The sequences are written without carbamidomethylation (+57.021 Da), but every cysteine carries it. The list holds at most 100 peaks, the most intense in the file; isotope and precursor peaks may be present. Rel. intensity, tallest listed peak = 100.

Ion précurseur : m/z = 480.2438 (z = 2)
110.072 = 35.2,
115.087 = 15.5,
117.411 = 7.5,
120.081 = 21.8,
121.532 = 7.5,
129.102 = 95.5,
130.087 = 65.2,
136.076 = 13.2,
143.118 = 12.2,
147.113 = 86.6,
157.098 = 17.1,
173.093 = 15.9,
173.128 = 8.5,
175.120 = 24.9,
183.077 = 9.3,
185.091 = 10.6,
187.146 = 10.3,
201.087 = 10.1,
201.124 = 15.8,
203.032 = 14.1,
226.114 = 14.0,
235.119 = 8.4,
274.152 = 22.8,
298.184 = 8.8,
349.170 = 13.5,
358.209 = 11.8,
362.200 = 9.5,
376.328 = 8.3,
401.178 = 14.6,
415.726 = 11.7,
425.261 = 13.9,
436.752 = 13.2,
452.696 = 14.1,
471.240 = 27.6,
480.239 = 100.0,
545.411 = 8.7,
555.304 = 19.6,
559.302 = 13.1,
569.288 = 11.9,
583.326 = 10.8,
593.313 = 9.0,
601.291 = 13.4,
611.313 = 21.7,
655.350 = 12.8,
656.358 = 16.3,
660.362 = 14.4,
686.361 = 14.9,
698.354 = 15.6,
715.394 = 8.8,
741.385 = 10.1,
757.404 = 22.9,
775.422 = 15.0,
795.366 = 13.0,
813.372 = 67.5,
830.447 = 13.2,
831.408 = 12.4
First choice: EDRPLSDK
Estimated confidence: 0.99
Molecular formula: C39H66N12O16 | Calculated monoisotopic mass: 958.4720 Da | Intensity explained: 42% | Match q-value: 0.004 | Protein match: Integrin beta-3 (ITGB3, P05106) | Protein positions: 91-98 | Cleavage: one end was not made by the enzyme
Annotation: [(129.102, "y(1)-H2O"), (147.113, "y(1)"), (813.372, "b(7)"), (130.087, "y(1)-NH3"), (471.240, "p-H2O++"), (611.313, "b(5)"), (698.354, "b(6)"), (401.178, "b(3)"), (349.170, "y(3)"), (830.447, "y(7)"), (559.302, "y(5)"), (795.366, "b(7)-H2O"), (358.209, "y(6)++"), (415.726, "y(7)++"), (593.313, "b(5)-H2O")]

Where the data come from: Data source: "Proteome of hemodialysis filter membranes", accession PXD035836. Derived from Homo sapiens. Recorded for this sample: material: hemodialysis membrane eluate; clinical group: end stage renal disease; treatment: hemodialysis; extract: chaotropic buffer elution; time: day 5; method: Orbitrap Exploris 480 with FAIMS. The sample was digested using trypsin. Tandem mass spectra were obtained by HCD.